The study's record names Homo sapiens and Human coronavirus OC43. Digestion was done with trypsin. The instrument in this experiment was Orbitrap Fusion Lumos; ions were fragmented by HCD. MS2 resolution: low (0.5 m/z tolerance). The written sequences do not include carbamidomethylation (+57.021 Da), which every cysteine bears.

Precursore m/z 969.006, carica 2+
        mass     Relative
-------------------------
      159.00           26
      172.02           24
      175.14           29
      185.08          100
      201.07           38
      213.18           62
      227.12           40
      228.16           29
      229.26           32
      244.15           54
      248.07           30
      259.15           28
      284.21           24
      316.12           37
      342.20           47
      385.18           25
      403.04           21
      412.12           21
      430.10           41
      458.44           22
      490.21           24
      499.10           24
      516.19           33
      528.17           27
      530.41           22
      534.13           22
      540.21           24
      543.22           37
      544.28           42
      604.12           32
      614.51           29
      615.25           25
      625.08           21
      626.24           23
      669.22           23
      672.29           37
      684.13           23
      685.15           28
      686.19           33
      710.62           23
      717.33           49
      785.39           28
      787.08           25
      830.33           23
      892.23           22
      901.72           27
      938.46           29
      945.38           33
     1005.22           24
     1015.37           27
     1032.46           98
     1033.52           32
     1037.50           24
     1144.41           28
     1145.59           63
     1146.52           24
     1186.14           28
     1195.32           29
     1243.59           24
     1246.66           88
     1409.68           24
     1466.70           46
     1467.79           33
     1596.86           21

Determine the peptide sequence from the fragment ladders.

Precursor m/z 969.006 at 2+ works out to 1935.997 Da neutral mass.

Series: y; read from: C-terminus; start: water plus a proton (19.018):
y2 248.07: +229.05 = a gap (could be D + N, or K/Q + T, in either order)
y4 490.21: +242.14 = a gap (could be E + L/I, or K/Q + N, in either order)
y5 604.12: +113.91 = N
y6 717.33: +113.21 = L/I
y7 830.33: +113.00 = L/I
y8 945.38: +115.05 = D
y9 1032.46: +87.08 = S
y10 1145.59: +113.13 = L/I
y11 1246.66: +101.07 = T
y12 1409.68: +163.02 = Y
y13 1466.70: +57.02 = G
Final y -> MH+: 470.30 = an unassigned stretch

With a proton (1.007) as the starting point, the b ladder from the N-terminus reads:
b2 213.18: +212.17 = a gap (could be D + P, or L/I + V, in either order)
b3 342.20: +129.02 = E
b ion 528.17: +185.97 = a gap (could be W, or A + D, or E + G, or S + V, in either order)

Across the two ladders, b 342.20 to the complement of y 1466.70: 129.11 = E

The steps fix [gap 212.17]EEGYTLSDLLN[gap 242.14][gap 229.05], where a mass stands for residues that they leave open. Mass does not tell L from I, so L stands for either.

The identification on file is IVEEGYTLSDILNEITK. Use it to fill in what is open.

IV accounts for the 212.17 gap (calc. 212.152).
EI accounts for the 242.14 gap (calc. 242.127).
TK accounts for the 229.05 gap (calc. 229.143).
Whole peptide: calculated 1936.004 Da, measured 1935.997.

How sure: firm
Peak assignments: 248.07 = y2 | 490.21 = y4 | 604.12 = y5 | 717.33 = y6 | 830.33 = y7 | 945.38 = y8 | 1032.46 = y9 | 1145.59 = y10 | 1246.66 = y11 | 1409.68 = y12 | 1466.70 = y13 | 213.18 = b2 | 342.20 = b3 | 528.17 = b5 | 1015.37 = y9-NH3 | 185.08 = a2 | 1033.52 = y9 13C | 1146.52 = y10 13C | 1467.79 = y13 13C